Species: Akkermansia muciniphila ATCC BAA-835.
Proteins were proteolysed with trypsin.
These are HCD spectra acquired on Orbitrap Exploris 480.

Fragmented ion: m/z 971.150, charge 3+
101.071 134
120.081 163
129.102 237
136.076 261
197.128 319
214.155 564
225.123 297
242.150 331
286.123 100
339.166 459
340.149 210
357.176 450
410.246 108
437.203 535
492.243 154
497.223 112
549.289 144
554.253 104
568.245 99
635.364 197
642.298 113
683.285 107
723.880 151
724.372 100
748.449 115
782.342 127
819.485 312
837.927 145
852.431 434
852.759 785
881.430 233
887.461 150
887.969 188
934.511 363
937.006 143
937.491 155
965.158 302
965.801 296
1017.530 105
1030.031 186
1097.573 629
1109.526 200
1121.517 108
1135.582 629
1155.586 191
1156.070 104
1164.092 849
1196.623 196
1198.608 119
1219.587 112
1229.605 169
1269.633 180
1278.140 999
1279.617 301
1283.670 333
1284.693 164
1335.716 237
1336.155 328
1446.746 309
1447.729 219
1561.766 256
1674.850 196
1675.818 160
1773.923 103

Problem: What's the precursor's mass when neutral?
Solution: Neutral mass = 3 × (m/z − 1.00728) = 2910.428 Da.

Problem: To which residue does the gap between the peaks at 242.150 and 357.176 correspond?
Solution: The step is 115.026; aspartate (D) has residue mass 115.027 and matches it.

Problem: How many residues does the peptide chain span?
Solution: A total of 27 residues.

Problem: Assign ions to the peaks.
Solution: 635.364 = y6, 748.449 = y7, 819.485 = y8, 410.246 = y8(2+), 934.511 = y9, 1097.573 = y10, 549.289 = y10(2+), 1283.670 = y12, 1446.746 = y13, 723.880 = y13(2+), 1561.766 = y14, 1674.850 = y15, 837.927 = y15(2+), 1773.923 = y16, 887.461 = y16(2+), 937.006 = y17(2+), 1030.031 = y19(2+), 1135.582 = y21(2+), 1164.092 = y22(2+), 1229.605 = y23(2+), 1278.140 = y24(2+), 852.431 = y24(3+), 242.150 = b2, 357.176 = b3, 642.298 = b6, 129.102 = y1-18, 1155.586 = y22-17(2+), 1269.633 = y24-17(2+), 225.123 = b2-17, 339.166 = b3-18, 340.149 = b3-17, 437.203 = b4-17, 568.245 = b5-17, 1219.587 = b12-18, 101.071 = a1, 214.155 = a2, 965.158 = precursor-18(3+), 286.123 = internal PMG, 120.081 = imm(F), 136.076 = imm(Y), 852.759 = y24(3+) iso1, 887.969 = y16(2+) iso1

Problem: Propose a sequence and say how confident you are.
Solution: QLDPMGPNGEVVLDYSVYDAIRAGFGK
Reliability: confident, 99%